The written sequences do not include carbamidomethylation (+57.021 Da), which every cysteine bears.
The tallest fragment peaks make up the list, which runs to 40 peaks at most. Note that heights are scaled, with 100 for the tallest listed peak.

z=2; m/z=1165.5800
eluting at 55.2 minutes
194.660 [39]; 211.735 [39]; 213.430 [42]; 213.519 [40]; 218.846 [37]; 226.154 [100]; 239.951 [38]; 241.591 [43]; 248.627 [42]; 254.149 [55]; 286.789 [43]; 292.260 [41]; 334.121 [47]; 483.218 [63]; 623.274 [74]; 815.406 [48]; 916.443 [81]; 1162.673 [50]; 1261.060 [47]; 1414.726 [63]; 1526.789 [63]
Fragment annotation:
226.154  a2
254.149  b2
483.218  b4
623.274  b6-H2O
815.406  y7
916.443  y8
1414.726  b13
Peptide: [Delta:H(2)C(2)]-NINDSAYLGDLLVTGYSVFSR
Confidence: weak, 40%
Also possible: anything else (weak, 60%)
Precursor neutral mass: 2329.145 Da

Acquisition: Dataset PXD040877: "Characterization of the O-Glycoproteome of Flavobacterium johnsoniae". The sample material stems from Flavobacterium johnsoniae UW101. Recorded for this sample: strain: UW101; material: soluble fraction; extract: SDS-PAGE gel bands, trypsin digest. For digestion, trypsin was used. MS used: Orbitrap Fusion Lumos.